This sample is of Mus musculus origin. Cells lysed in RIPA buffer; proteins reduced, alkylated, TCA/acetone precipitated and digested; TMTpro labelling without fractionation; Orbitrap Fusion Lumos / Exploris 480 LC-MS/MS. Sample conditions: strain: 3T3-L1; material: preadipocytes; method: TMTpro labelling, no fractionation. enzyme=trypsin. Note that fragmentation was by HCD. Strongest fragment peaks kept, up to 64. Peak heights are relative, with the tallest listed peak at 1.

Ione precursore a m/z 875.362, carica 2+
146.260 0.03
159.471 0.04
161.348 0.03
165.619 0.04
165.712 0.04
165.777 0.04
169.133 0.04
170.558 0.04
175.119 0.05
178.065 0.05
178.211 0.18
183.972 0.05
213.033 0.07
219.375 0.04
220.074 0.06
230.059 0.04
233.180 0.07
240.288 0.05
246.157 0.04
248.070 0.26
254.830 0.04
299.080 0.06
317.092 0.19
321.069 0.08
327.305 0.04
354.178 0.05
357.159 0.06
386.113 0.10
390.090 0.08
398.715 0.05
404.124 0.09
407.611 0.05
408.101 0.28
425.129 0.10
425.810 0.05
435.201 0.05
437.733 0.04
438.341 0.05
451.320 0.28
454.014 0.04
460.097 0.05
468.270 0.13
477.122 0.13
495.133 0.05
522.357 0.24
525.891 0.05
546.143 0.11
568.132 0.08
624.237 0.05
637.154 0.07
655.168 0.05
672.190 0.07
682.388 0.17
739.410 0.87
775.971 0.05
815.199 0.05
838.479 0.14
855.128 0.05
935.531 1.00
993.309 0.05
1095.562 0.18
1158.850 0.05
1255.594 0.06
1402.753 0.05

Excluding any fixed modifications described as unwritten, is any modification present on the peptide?
Yes, this peptide has carbamidomethylation on C2, carbamidomethylation on C3, carbamidomethylation on C5, carbamidomethylation on C6, carbamidomethylation on C10 and a TMTpro tag on K12.

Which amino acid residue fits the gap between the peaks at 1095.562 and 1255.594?
The spacing comes out at 160.032. That corresponds to cysteine (C) with carbamidomethylation, residue mass 160.031.

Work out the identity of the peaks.
- 451.320: y1
- 522.357: y2
- 682.388: y3
- 739.410: y4
- 838.479: y5
- 935.531: y6
- 468.270: y6 2+
- 1095.562: y7
- 1255.594: y8
- 248.070: b2
- 408.101: b3
- 495.133: b4
- 655.168: b5
- 815.199: b6
- 230.059: b2-H2O
- 390.090: b3-H2O
- 477.122: b4-H2O
- 637.154: b5-H2O
- 993.309: b8-H2O
- 220.074: a2
- 321.069: C(+57.02)C(+57.02) internal
- 357.159: C(+57.02)PV internal
- 568.132: C(+57.02)C(+57.02)SC(+57.02) internal

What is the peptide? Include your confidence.
SC(+57.02)C(+57.02)SC(+57.02)C(+57.02)PVGC(+57.02)AK(+304.21) [almost certain]

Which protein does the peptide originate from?
Metallothionein-2 (Mt2, P02798), residues 32 to 43; the same sequence is also encoded elsewhere (other genes: 1).

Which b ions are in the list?
b2, b3, b4, b5 and b6.

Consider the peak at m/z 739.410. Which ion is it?
Peak m/z 739.410 -> y4: the last 4 residues (GCAK), charge 1+.